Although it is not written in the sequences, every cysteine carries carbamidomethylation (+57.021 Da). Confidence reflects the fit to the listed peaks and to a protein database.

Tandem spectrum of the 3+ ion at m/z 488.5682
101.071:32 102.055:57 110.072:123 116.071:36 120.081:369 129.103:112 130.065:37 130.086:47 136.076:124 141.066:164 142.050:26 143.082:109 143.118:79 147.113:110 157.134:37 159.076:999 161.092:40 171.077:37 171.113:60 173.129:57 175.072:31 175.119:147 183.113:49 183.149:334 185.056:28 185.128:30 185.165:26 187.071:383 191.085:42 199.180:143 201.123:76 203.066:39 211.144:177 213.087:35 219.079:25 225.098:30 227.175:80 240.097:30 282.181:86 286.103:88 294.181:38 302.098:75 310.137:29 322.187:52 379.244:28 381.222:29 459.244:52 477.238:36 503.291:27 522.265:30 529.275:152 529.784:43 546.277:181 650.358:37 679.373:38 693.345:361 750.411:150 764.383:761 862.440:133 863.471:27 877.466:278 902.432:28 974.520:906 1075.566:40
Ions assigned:
175.119: y1 +R
322.187: y2 +F
459.244: y3 +H
546.277: y4 +S
693.345: y5 +F
764.383: y6 +A
877.466: y7 +L
974.520: y8 +P
1075.566: y9 +T
187.071: b2 +DA
302.098: b3 +D
159.076: a2
157.134: internal LA-CO
175.072: internal DS-CO
183.149: internal PL-CO
185.056: internal DS-H2O
185.128: internal LA
203.066: internal DS
211.144: internal PL
225.098: internal SH
282.181: internal PLA
110.072: immonium H
120.081: immonium F
Ranked matches:
#1 DADSTPLAFSHFR: 99%
Mods: none
Calculated monoisotopic mass: 1462.6841 Da
Share of listed intensity explained: 68%
Backbone bonds with an ion: 11 of 12
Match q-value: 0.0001
Measured neutral mass: 1462.683 Da
Order not shown by the fragments: D1-A2

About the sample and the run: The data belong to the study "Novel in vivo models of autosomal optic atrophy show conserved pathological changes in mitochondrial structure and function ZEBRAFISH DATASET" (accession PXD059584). The sample was obtained from Danio rerio. Enzyme: trypsin. Spectrometer: Q Exactive. Note that fragments of known charge are reported as if singly charged.